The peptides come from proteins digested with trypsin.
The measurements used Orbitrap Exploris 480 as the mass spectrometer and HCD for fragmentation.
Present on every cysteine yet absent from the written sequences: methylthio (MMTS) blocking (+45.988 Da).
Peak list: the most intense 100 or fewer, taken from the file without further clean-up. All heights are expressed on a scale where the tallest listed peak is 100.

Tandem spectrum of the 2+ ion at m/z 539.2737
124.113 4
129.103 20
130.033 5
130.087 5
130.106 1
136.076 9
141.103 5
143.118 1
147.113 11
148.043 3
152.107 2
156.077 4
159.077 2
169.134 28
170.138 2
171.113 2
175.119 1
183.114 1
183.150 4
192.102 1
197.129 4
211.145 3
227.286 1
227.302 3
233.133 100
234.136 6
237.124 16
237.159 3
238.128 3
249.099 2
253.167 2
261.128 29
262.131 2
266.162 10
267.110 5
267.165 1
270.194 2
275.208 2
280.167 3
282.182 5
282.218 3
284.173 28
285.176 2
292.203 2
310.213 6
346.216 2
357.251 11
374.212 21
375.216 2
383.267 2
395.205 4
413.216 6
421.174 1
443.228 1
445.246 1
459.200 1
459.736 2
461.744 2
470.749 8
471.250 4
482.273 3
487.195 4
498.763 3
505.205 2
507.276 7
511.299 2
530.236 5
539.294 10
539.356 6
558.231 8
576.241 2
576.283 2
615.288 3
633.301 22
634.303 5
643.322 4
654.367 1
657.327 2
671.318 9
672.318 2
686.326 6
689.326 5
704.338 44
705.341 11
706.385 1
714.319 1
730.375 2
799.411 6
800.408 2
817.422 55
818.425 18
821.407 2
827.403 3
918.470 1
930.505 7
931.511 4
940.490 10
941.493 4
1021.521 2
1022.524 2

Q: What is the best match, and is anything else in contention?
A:
  M(ox)ILAGYEHK [0.99]

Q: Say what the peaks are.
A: 129.103 -> y1-H2O | 130.087 -> y1-NH3 | 130.106 -> y1-H2O M+1 | 136.076 -> Imm-Y | 147.113 -> y1 | 197.129 -> b2-CH4SO | 233.133 -> a2 | 234.136 -> a2 M+1 | 249.099 -> int. EH-H2O | 261.128 -> b2 | 262.131 -> b2 M+1 | 266.162 -> y2-H2O | 267.110 -> int. EH | 267.165 -> y2-H2O M+1 | 284.173 -> y2 | 285.176 -> y2 M+1 | 310.213 -> b3-CH4SO | 346.216 -> a3 | 374.212 -> b3 | 375.216 -> b3 M+1 | 395.205 -> y3-H2O | 413.216 -> y3 | 421.174 -> int. AGYE | 445.246 -> b4 | 487.195 -> int. GYEH | 507.276 -> parent-CH4SO(2+) | 576.283 -> y4 | 615.288 -> y5-H2O | 633.301 -> y5 | 634.303 -> y5 M+1 | 686.326 -> y6-H2O | 704.338 -> y6 | 705.341 -> y6 M+1 | 730.375 -> b7-CH4SO | 799.411 -> y7-H2O | 800.408 -> y7-H2O M+1 | 817.422 -> y7 | 818.425 -> y7 M+1 | 930.505 -> y8 | 931.511 -> y8 M+1

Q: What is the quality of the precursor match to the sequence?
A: Since the calculated m/z is 539.2735, the error works out to +0.4 ppm.